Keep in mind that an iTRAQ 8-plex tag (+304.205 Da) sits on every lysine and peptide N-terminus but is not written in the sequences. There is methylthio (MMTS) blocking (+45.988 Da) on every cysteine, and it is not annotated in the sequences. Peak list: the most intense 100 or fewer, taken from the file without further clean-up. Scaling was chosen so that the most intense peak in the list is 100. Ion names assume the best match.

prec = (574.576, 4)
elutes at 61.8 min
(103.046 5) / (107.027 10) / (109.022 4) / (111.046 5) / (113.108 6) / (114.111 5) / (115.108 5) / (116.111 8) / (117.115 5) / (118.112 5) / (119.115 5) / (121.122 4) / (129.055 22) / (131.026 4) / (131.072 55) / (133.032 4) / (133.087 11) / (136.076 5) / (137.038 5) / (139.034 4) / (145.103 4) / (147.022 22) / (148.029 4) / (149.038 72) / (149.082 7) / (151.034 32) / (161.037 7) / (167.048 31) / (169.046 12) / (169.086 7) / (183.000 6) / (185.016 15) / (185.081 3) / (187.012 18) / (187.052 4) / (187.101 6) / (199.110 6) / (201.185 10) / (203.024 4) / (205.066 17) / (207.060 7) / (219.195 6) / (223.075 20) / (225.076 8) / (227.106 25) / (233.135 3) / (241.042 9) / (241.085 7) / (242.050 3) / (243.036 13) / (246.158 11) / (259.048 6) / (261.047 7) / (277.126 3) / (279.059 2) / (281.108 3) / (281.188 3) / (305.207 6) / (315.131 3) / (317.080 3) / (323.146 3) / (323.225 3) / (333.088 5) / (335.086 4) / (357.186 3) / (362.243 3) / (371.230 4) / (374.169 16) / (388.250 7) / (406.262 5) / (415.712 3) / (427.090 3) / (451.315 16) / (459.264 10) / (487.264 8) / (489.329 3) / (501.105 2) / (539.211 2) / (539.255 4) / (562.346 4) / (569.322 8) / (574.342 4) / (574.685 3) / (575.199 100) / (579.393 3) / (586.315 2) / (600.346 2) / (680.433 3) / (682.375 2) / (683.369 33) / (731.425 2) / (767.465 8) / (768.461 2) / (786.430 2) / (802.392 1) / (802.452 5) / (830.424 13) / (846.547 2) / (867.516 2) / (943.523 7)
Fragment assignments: 451.315 (y1), 680.433 (y3), 767.465 (y4), 406.262 (b1), 569.322 (b2), 683.369 (b3), 830.424 (b4), 943.523 (b5), 562.346 (y2-17), 136.076 (Imm-Y), 113.108 (reporter), 114.111 (reporter), 115.108 (reporter), 116.111 (reporter), 117.115 (reporter), 118.112 (reporter), 119.115 (reporter), 121.122 (reporter)
Match: TYNFLPEFLVSTQK
Confidence in the match: strong
Molecular formula: C94[13C]14H167N23[15N]2O29; Explained intensity: 16%; Bonds covered: 8 of 13; From protein: Leukocyte elastase inhibitor (SERPINB1, P30740); Residues: 97-110; Precursor neutral mass: 2294.275 Da

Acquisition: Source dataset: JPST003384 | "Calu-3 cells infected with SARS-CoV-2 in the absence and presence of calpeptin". Biological source: Homo sapiens. Sample conditions: strain: Calu-3; material: cells. Proteins were digested with trypsin. Acquisition was done on TripleTOF 5600.